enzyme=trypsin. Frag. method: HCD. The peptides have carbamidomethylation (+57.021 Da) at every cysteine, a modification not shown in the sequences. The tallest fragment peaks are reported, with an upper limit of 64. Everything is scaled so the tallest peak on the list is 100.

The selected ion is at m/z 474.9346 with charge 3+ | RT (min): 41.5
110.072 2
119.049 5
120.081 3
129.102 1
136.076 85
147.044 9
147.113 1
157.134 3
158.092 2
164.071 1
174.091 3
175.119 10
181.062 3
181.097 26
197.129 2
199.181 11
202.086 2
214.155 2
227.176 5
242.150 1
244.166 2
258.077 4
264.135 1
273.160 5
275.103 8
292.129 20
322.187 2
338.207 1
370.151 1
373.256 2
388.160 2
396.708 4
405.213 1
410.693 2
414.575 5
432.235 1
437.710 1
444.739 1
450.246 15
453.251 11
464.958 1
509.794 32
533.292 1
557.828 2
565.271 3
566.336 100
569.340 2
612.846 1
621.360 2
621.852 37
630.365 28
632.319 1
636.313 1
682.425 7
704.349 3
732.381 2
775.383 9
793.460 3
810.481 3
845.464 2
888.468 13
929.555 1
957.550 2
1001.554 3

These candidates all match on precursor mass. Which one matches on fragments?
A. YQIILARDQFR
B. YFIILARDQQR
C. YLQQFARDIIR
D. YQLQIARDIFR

Candidate A.

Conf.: 99%
Peak labels:
- Imm-F, 120.08
- Imm-Y, 136.08
- y1-NH3, 158.09
- y1, 175.12
- internal II-CO, 199.18
- internal QI-CO, 214.16
- internal II, 227.18
- internal QI, 242.15
- a2, 264.14
- b2-NH3, 275.10
- b2, 292.13
- y2, 322.19
- y6++, 396.71
- b3, 405.21
- y3-H2O, 432.24
- y7-NH3++, 444.74
- y3, 450.25
- y7++, 453.25
- y8++, 509.79
- y9-NH3++, 557.83
- y4, 565.27
- y9++, 566.34
- y10-H2O++, 621.36
- y10-NH3++, 621.85
- y10++, 630.37
- y5-NH3, 704.35
- y6-NH3, 775.38
- y7-NH3, 888.47
- y8-NH3, 1001.55